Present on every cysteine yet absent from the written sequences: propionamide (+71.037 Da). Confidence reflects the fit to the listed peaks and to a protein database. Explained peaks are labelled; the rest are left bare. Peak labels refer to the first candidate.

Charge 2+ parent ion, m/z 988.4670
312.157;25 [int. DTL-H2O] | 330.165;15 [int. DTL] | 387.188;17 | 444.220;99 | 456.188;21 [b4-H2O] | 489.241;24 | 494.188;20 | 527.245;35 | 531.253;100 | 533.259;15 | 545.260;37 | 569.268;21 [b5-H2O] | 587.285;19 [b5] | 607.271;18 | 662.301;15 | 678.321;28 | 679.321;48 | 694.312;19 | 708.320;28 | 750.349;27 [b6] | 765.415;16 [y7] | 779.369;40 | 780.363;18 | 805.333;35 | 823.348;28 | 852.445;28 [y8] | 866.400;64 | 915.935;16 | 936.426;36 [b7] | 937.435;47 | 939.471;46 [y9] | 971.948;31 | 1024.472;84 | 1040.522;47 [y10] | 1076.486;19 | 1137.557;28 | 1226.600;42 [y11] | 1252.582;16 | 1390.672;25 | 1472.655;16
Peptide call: AWDTLYWTSSTTSSITR
Estimated confidence: probable, 90%
Competing matches: -
Chemical formula: C88H130N22O30
Calculated monoisotopic mass: 1974.9323 Da
Precursor error: -6.5 ppm
Share of listed intensity explained: 26%
Bond coverage: 6 of 16
From protein: Low-density lipoprotein receptor-related protein 1B (LRP1B, Q9NZR2)
Protein's organism: Homo sapiens

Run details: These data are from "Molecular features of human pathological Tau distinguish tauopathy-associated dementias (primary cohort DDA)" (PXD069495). The sample originates from Homo sapiens. Experimental condition: material: cerebral cortex; clinical group: chronic traumatic encephalopathy; extract: sarkosyl-insoluble fraction. The protease here was trypsin. Acquired on timsTOF Pro.